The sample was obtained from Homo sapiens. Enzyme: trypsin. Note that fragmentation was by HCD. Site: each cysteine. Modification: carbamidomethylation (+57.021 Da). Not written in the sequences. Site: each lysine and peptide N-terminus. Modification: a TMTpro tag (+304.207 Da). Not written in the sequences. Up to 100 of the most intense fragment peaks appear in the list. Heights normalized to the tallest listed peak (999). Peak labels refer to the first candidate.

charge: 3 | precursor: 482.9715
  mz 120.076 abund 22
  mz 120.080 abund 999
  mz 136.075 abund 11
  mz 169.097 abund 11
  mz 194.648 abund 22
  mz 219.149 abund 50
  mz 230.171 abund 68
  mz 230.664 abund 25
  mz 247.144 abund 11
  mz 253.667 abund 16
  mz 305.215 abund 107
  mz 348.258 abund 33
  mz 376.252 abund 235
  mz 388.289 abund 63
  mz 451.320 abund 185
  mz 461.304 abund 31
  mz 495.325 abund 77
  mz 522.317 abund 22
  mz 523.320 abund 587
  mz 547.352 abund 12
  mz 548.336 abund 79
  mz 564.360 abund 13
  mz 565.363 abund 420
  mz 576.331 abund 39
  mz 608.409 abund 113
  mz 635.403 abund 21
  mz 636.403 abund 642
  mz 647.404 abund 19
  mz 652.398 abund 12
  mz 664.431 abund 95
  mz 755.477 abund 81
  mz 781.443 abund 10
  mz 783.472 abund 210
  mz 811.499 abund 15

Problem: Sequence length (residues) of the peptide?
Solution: Residue count: 7.

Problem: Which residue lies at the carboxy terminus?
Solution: K = lysine.

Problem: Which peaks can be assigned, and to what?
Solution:
| m/z | ion |
|---|---|
| 120.080 | F immonium |
| 219.149 | int. FV-CO |
| 247.144 | int. FV |
| 305.215 | whole tag |
| 348.258 | a1 |
| 376.252 | b1 |
| 451.320 | y1 |
| 495.325 | a2 |
| 523.320 | b2 |
| 547.352 | y2-H2O |
| 548.336 | y2-NH3 |
| 565.363 | y2 |
| 608.409 | a3 |
| 636.403 | b3 |
| 647.404 | y3-NH3 |
| 664.431 | y3 |
| 755.477 | a4 |
| 783.472 | b4 |
| 811.499 | y4 |

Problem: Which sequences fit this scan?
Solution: AFLFVNK
Confidence: confident, 99%

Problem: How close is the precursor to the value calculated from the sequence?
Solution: The theoretical m/z is 482.9703, which gives an error of +2.4 ppm.

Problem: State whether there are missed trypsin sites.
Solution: Missed sites: 0.